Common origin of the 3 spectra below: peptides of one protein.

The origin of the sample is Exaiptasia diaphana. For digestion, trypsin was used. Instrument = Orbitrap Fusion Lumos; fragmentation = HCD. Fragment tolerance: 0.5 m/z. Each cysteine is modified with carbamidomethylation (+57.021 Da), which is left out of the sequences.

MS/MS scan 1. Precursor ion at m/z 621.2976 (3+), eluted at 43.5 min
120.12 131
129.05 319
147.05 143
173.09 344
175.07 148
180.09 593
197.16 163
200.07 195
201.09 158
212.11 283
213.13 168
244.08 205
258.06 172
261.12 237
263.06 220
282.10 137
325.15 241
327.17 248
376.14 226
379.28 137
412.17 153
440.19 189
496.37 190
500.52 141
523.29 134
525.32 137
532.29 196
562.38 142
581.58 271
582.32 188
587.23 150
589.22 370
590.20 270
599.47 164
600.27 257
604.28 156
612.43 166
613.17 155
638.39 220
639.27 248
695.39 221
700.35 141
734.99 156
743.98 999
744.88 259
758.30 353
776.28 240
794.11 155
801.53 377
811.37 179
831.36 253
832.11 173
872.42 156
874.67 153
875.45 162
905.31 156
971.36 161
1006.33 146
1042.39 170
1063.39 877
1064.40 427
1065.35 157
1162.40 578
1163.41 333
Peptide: IM[Oxidation]DPNIVGTEHYETAR (99%)
What each peak is:
120.12 131 none
129.05 319 none
147.05 143 none
173.09 344 none
175.07 148 y1
180.09 593 none
197.16 163 none
200.07 195 none
201.09 158 none
212.11 283 none
213.13 168 none
244.08 205 none
258.06 172 none
261.12 237 b2
263.06 220 none
282.10 137 none
325.15 241 none
327.17 248 none
376.14 226 b3
379.28 137 none
412.17 153 none
440.19 189 none
496.37 190 none
500.52 141 none
523.29 134 y9-18^2+
525.32 137 none
532.29 196 y9^2+
562.38 142 none
581.58 271 y10^2+
582.32 188 none
587.23 150 b5
589.22 370 none
590.20 270 none
599.47 164 none
600.27 257 none
604.28 156 none
612.43 166 b11^2+
613.17 155 none
638.39 220 y11^2+
639.27 248 y5
695.39 221 y12^2+
700.35 141 b6
734.99 156 y13-18^2+
743.98 999 y13^2+
744.88 259 none
758.30 353 b13^2+
776.28 240 y6
794.11 155 none
801.53 377 y14^2+
811.37 179 none
831.36 253 none
832.11 173 none
872.42 156 none
874.67 153 none
875.45 162 none
905.31 156 y7
971.36 161 none
1006.33 146 y8
1042.39 170 none
1063.39 877 y9
1064.40 427 y9 13C
1065.35 157 none
1162.40 578 y10
1163.41 333 y10 13C

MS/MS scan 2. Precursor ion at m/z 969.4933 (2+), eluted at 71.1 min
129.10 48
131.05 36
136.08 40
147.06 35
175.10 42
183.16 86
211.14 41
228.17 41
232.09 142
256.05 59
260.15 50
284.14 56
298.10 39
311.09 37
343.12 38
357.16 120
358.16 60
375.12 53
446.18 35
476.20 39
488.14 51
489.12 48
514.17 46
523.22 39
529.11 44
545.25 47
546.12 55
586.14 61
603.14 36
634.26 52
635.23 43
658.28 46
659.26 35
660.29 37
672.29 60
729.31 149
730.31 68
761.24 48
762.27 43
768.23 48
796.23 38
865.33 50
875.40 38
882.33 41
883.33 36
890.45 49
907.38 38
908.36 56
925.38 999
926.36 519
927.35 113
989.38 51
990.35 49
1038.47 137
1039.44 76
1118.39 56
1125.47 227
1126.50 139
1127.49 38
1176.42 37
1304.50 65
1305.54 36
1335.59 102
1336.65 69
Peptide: CVDNGGPISIPVGPETLGR (99%)
What each peak is:
129.10 48 none
131.05 36 none
136.08 40 none
147.06 35 none
175.10 42 y1
183.16 86 none
211.14 41 none
228.17 41 none
232.09 142 y2
256.05 59 none
260.15 50 b2
284.14 56 none
298.10 39 none
311.09 37 none
343.12 38 none
357.16 120 b3-18
358.16 60 none
375.12 53 b3
446.18 35 y4
476.20 39 none
488.14 51 none
489.12 48 b4
514.17 46 none
523.22 39 none
529.11 44 b5-17
545.25 47 none
546.12 55 b5
586.14 61 b6-17
603.14 36 b6
634.26 52 none
635.23 43 none
658.28 46 none
659.26 35 none
660.29 37 none
672.29 60 none
729.31 149 y7
730.31 68 y7 13C
761.24 48 none
762.27 43 none
768.23 48 none
796.23 38 b8-17
865.33 50 none
875.40 38 none
882.33 41 b9-18
883.33 36 none
890.45 49 none
907.38 38 y9-18
908.36 56 y9-17
925.38 999 y9
926.36 519 y9 13C
927.35 113 none
989.38 51 none
990.35 49 none
1038.47 137 y10
1039.44 76 y10 13C
1118.39 56 none
1125.47 227 y11
1126.50 139 y11 13C
1127.49 38 none
1176.42 37 none
1304.50 65 none
1305.54 36 none
1335.59 102 y13
1336.65 69 y13 13C

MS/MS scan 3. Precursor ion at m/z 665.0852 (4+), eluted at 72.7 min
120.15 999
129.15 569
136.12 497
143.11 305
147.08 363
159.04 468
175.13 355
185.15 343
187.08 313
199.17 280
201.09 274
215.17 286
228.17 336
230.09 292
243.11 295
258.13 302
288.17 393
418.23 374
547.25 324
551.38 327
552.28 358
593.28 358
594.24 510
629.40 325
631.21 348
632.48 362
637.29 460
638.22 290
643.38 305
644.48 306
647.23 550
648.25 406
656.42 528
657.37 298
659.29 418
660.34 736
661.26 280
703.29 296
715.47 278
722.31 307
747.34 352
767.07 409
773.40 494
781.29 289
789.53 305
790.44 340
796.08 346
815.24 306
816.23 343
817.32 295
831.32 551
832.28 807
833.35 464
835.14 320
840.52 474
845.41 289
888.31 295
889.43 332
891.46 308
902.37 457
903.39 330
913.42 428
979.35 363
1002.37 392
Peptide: AAIHAEAPAFVDM[Oxidation]GTEQEILETGIK (99%)
What each peak is:
120.15 999 imm. F
129.15 569 none
136.12 497 none
143.11 305 b2
147.08 363 y1
159.04 468 none
175.13 355 none
185.15 343 none
187.08 313 none
199.17 280 none
201.09 274 none
215.17 286 none
228.17 336 a3
230.09 292 none
243.11 295 y2-17
258.13 302 none
288.17 393 none
418.23 374 y4
547.25 324 y5
551.38 327 none
552.28 358 none
593.28 358 b6
594.24 510 none
629.40 325 none
631.21 348 none
632.48 362 none
637.29 460 none
638.22 290 none
643.38 305 none
644.48 306 none
647.23 550 none
648.25 406 none
656.42 528 none
657.37 298 none
659.29 418 y12^2+
660.34 736 y6
661.26 280 y6 13C
703.29 296 none
715.47 278 none
722.31 307 none
747.34 352 none
767.07 409 none
773.40 494 y7
781.29 289 y14-18^2+
789.53 305 none
790.44 340 y14^2+
796.08 346 none
815.24 306 none
816.23 343 none
817.32 295 none
831.32 551 none
832.28 807 b9
833.35 464 b9 13C
835.14 320 none
840.52 474 none
845.41 289 none
888.31 295 none
889.43 332 none
891.46 308 none
902.37 457 y8
903.39 330 y8 13C
913.42 428 y16^2+
979.35 363 b10
1002.37 392 none

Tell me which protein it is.
ATP synthase subunit beta (A0A913WY50).

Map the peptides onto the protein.
CVDNGGPISIPVGPETLGR (137-155), AAIHAEAPAFVDMGTEQEILETGIK (176-200), IMDPNIVGTEHYETAR (419-434).

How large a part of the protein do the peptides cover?
Residues covered: 60; residues in the protein: 540; coverage: 11%.